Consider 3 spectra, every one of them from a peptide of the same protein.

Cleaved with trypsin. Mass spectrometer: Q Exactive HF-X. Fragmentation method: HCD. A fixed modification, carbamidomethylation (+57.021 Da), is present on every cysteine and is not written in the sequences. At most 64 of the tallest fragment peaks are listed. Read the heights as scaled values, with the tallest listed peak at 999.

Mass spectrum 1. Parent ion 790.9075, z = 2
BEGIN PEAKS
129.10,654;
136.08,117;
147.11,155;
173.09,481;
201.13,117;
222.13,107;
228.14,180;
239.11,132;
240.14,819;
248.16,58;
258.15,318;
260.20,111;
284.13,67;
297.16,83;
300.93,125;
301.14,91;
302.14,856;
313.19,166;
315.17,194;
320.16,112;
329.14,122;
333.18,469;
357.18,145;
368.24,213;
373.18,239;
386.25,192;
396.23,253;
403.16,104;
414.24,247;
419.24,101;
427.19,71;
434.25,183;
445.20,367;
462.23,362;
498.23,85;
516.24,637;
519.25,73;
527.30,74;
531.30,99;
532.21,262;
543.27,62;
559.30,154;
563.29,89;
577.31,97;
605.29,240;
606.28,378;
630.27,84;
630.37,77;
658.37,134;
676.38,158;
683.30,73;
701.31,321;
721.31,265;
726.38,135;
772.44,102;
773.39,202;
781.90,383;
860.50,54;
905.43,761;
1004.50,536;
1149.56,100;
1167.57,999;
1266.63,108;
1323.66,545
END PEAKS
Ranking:
  EKGVYVLADSGEGEK (almost certain, 99%)
Assigned peaks:
BEGIN PEAKS
129.10,654 <y(1)-H2O+>;
136.08,117 <immonium Y>;
147.11,155 <y(1)+>;
173.09,481 <?>;
201.13,117 <?>;
222.13,107 <?>;
228.14,180 <?>;
239.11,132 <?>;
240.14,819 <b(2)-H2O+>;
248.16,58 <?>;
258.15,318 <b(2)+>;
260.20,111 <?>;
284.13,67 <?>;
297.16,83 <b(3)-H2O+>;
300.93,125 <?>;
301.14,91 <?>;
302.14,856 <?>;
313.19,166 <?>;
315.17,194 <b(3)+>;
320.16,112 <int(GVY)>;
329.14,122 <?>;
333.18,469 <y(3)+>;
357.18,145 <?>;
368.24,213 <?>;
373.18,239 <?>;
386.25,192 <a(4)+>;
396.23,253 <b(4)-H2O+>;
403.16,104 <?>;
414.24,247 <b(4)+>;
419.24,101 <int(GVYV)>;
427.19,71 <?>;
434.25,183 <?>;
445.20,367 <y(4)-NH3+>;
462.23,362 <y(4)+>;
498.23,85 <?>;
516.24,637 <?>;
519.25,73 <y(5)+>;
527.30,74 <?>;
531.30,99 <?>;
532.21,262 <?>;
543.27,62 <?>;
559.30,154 <b(5)-H2O+>;
563.29,89 <?>;
577.31,97 <b(5)+>;
605.29,240 <?>;
606.28,378 <y(6)+>;
630.27,84 <?>;
630.37,77 <?>;
658.37,134 <b(6)-H2O+>;
676.38,158 <b(6)+>;
683.30,73 <?>;
701.31,321 <?>;
721.31,265 <y(7)+>;
726.38,135 <y(14)++>;
772.44,102 <b(7)-NH3+>;
773.39,202 <?>;
781.90,383 <precursor-H2O++>;
860.50,54 <b(8)+>;
905.43,761 <y(9)+>;
1004.50,536 <y(10)+>;
1149.56,100 <y(11)-H2O+>;
1167.57,999 <y(11)+>;
1266.63,108 <y(12)+>;
1323.66,545 <y(13)+>
END PEAKS

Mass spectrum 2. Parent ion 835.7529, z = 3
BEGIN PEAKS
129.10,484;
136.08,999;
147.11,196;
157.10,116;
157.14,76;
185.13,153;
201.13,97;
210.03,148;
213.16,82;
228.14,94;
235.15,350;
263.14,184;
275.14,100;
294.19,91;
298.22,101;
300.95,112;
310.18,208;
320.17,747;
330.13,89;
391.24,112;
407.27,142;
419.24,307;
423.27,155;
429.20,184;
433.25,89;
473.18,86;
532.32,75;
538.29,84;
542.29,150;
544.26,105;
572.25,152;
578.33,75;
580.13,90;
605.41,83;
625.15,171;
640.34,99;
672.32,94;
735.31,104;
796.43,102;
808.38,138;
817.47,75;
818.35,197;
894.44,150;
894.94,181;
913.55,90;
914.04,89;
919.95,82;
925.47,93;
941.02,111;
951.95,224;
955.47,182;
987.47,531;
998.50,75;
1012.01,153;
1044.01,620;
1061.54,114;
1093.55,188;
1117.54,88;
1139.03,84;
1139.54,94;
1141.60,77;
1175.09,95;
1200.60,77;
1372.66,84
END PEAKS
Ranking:
  GVYVLADSGEGEKTTAEM[Oxidation]IDLYK (almost certain, 99%)
Assigned peaks:
BEGIN PEAKS
129.10,484 <a(2)+>;
136.08,999 <immonium Y>;
147.11,196 <y(1)+>;
157.10,116 <b(2)+>;
157.14,76 <int(LA-CO)>;
185.13,153 <int(LA)>;
201.13,97 <?>;
210.03,148 <?>;
213.16,82 <int(VL)>;
228.14,94 <?>;
235.15,350 <int(VY-CO)>;
263.14,184 <int(VY)>;
275.14,100 <?>;
294.19,91 <?>;
298.22,101 <?>;
300.95,112 <?>;
310.18,208 <y(2)+>;
320.17,747 <b(3)+>;
330.13,89 <?>;
391.24,112 <a(4)+>;
407.27,142 <?>;
419.24,307 <b(4)+>;
423.27,155 <y(3)+>;
429.20,184 <?>;
433.25,89 <?>;
473.18,86 <?>;
532.32,75 <b(5)+>;
538.29,84 <y(4)+>;
542.29,150 <?>;
544.26,105 <?>;
572.25,152 <?>;
578.33,75 <?>;
580.13,90 <?>;
605.41,83 <?>;
625.15,171 <?>;
640.34,99 <?>;
672.32,94 <?>;
735.31,104 <?>;
796.43,102 <?>;
808.38,138 <?>;
817.47,75 <?>;
818.35,197 <?>;
894.44,150 <y(16)++>;
894.94,181 <y(16)++ iso1>;
913.55,90 <?>;
914.04,89 <?>;
919.95,82 <y(17)-CH4SO++>;
925.47,93 <?>;
941.02,111 <?>;
951.95,224 <y(17)++>;
955.47,182 <y(18)-CH4SO++>;
987.47,531 <y(18)++>;
998.50,75 <y(8)+>;
1012.01,153 <y(19)-CH4SO++>;
1044.01,620 <y(19)++>;
1061.54,114 <?>;
1093.55,188 <y(20)++>;
1117.54,88 <?>;
1139.03,84 <?>;
1139.54,94 <?>;
1141.60,77 <?>;
1175.09,95 <y(21)++>;
1200.60,77 <y(10)+>;
1372.66,84 <?>
END PEAKS

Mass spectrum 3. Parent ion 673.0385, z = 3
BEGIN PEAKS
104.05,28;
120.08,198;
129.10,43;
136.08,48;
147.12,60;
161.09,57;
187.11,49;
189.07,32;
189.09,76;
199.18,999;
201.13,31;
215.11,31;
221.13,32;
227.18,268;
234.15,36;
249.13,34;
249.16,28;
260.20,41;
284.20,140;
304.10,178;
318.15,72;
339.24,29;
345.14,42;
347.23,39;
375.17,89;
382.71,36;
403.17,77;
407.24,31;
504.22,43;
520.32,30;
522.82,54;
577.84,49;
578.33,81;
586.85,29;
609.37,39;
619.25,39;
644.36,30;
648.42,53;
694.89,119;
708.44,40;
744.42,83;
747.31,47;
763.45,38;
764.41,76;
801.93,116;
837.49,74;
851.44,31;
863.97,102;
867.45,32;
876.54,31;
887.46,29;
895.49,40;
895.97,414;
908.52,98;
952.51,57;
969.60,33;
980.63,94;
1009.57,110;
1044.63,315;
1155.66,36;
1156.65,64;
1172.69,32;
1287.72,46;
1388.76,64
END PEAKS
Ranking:
  IIGMDVTDQPALDKLM[Oxidation]IK (almost certain, 99%)
Assigned peaks:
BEGIN PEAKS
104.05,28 <immonium M>;
120.08,198 <?>;
129.10,43 <y(1)-H2O+>;
136.08,48 <?>;
147.12,60 <y(1)+>;
161.09,57 <?>;
187.11,49 <int(DV-CO)>;
189.07,32 <int(GM)>;
189.09,76 <?>;
199.18,999 <a(2)+>;
201.13,31 <int(VT)>;
215.11,31 <int(DV)>;
221.13,32 <?>;
227.18,268 <b(2)+>;
234.15,36 <?>;
249.13,34 <?>;
249.16,28 <?>;
260.20,41 <y(2)+>;
284.20,140 <b(3)+>;
304.10,178 <int(GMD)>;
318.15,72 <?>;
339.24,29 <?>;
345.14,42 <int(TDQ)>;
347.23,39 <?>;
375.17,89 <?>;
382.71,36 <?>;
403.17,77 <int(GMDV)>;
407.24,31 <y(3)+>;
504.22,43 <?>;
520.32,30 <y(4)+>;
522.82,54 <y(9)++>;
577.84,49 <y(10)-H2O++>;
578.33,81 <y(10)-NH3++>;
586.85,29 <y(10)++>;
609.37,39 <?>;
619.25,39 <?>;
644.36,30 <y(11)++>;
648.42,53 <y(5)+>;
694.89,119 <y(12)++>;
708.44,40 <?>;
744.42,83 <y(13)++>;
747.31,47 <?>;
763.45,38 <y(6)+>;
764.41,76 <?>;
801.93,116 <y(14)++>;
837.49,74 <?>;
851.44,31 <?>;
863.97,102 <y(16)-CH4SO++>;
867.45,32 <y(15)++>;
876.54,31 <y(7)+>;
887.46,29 <y(16)-NH3++>;
895.49,40 <?>;
895.97,414 <y(16)++>;
908.52,98 <?>;
952.51,57 <y(17)++>;
969.60,33 <?>;
980.63,94 <y(9)-CH4SO+>;
1009.57,110 <?>;
1044.63,315 <y(9)+>;
1155.66,36 <y(10)-NH3+>;
1156.65,64 <?>;
1172.69,32 <y(10)+>;
1287.72,46 <y(11)+>;
1388.76,64 <y(12)+>
END PEAKS

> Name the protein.
Enolase (eno, A0A1D2K5L8, Brochothrix thermosphacta).

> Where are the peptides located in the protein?
IIGMDVTDQPALDKLMIK (79-96), EKGVYVLADSGEGEK (252-266), GVYVLADSGEGEKTTAEMIDLYK (254-276).

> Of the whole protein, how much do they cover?
43 of 431 residues (10%).